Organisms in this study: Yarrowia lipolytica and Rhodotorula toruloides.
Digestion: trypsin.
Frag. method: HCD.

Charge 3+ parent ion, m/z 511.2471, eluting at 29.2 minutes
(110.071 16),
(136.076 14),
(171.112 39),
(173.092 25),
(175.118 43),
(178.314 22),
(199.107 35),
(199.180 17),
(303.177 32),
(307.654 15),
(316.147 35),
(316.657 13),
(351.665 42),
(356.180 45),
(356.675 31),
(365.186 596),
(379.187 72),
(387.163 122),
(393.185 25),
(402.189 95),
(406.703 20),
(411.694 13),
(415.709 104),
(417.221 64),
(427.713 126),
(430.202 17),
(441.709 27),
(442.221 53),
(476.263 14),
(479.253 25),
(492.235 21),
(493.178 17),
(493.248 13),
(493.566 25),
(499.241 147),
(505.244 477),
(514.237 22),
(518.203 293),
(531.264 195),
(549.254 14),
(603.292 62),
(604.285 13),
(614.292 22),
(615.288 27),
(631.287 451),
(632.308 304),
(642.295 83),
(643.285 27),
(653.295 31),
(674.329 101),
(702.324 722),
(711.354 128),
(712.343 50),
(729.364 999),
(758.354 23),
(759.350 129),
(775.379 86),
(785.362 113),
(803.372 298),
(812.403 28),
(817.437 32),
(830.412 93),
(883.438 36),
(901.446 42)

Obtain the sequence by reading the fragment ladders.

The precursor ion (m/z 511.2471, charge 3+) has a neutral mass of 1530.719 Da.

Series: y; read from: C-terminus; start: water plus a proton (19.018):
y1 175.118: +156.100 = R
y ion 303.177: +128.059 = a gap that may be Q, or A + G (this step gives no order)
y ion 417.221: +114.044 = N
y ion 531.264: +114.043 = N
y ion 632.308: +101.044 = T
y ion 729.364: +97.056 = P
y ion 830.412: +101.048 = T
y ion 901.446: +71.034 = A
Delta mass, final y ion to intact peptide (MH+): 630.28 = an open gap

b series (read from the N-terminus; start 1.007, a proton):
b ion 387.163: +386.156 = an open gap
b ion 518.203: +131.040 = M
b ion 631.287: +113.084 = L/I
b ion 702.324: +71.037 = A
b ion 803.372: +101.048 = T

Result: <gap 386.156>MLATPTNN<gap 128.059>R, incomplete where a mass is shown. Any L could be I.

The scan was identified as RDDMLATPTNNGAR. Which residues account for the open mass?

Gap 386.156 -> RDD (386.155)
Gap 128.059 -> GA (128.059)
Its calculated mass is 1530.721 Da, and the precursor gives 1530.719.

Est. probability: 99%
Matched peaks:
y1: 175.118
y3: 303.177
y4: 417.221
y5: 531.264
y6: 632.308
y6²⁺: 316.657
y7: 729.364
y7²⁺: 365.186
y8: 830.412
y8²⁺: 415.709
y9: 901.446
b3: 387.163
b4: 518.203
b5: 631.287
b5²⁺: 316.147
b6: 702.324
b6²⁺: 351.665
b7: 803.372
b7²⁺: 402.189
b11²⁺: 615.288
y5-NH3: 514.237
y6-H2O²⁺: 307.654
y7-H2O: 711.354
y7-NH3: 712.343
y7-H2O²⁺: 356.180
y7-NH3²⁺: 356.675
y8-H2O: 812.403
y8-H2O²⁺: 406.703
y9-H2O: 883.438
y9-H2O²⁺: 442.221
b7-H2O: 785.362
b7-H2O²⁺: 393.185
b8-H2O²⁺: 441.709
b9-H2O²⁺: 492.235
b10-H2O²⁺: 549.254
a5: 603.292
a6: 674.329
a7: 775.379
parent-H2O³⁺: 505.244
TP-CO internal: 171.112
AT internal: 173.092
TP internal: 199.107